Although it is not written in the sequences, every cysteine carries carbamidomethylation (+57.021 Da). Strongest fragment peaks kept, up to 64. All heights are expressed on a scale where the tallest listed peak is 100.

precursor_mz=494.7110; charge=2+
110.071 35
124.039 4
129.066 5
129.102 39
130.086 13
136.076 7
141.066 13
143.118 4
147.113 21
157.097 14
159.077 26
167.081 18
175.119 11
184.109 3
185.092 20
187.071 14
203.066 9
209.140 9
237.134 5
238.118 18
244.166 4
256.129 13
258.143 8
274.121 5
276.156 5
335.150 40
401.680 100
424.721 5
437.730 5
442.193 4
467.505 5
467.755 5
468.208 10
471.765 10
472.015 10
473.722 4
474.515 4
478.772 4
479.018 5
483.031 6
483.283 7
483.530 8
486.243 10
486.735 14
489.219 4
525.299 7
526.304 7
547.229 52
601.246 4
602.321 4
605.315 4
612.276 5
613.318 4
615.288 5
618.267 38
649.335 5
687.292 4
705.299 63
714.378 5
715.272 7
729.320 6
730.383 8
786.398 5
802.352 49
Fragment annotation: {"y1 +R": 175.119, "y2 +C": 335.150, "y4 +PD": 547.229, "y4++": 274.121, "y5 +A": 618.267, "y6 +S": 705.299, "y7 +P": 802.352, "y7++": 401.680, "b2 +GE": 187.071, "b5 +PSA": 442.193, "y5-NH3": 601.246, "y6-H2O": 687.292, "a2": 159.077, "a3": 256.129, "int. PS-CO": 157.097, "int. PS-H2O": 167.081, "int. PS": 185.092, "int. PSAPD": 468.208}
Potential peptides:
#1 GEPSAPDCR: almost certain, 99%
Mods: only the fixed ones
Mass error: -0.6 ppm
Cleavages seen: 6 of 8
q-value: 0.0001
From protein: Rho guanine nucleotide exchange factor 1 (Arhgef1, Q61210)
Location: 275-283
Species: Mus musculus
Precursor neutral mass: 987.407 Da
Order taken from the database: G1-E2, P6-D7

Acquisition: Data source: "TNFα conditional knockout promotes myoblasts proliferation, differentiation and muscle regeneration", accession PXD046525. Taxonomy: Mus musculus. Sample details: material: primary myoblasts; genotype: floxed control (Tnf flox); time: 2 days differentiation; extract: cytoplasmic protein fraction. Protein cleavage by trypsin. The peptide ions were fragmented by HCD; the mass spectrometer was Orbitrap Exploris 480.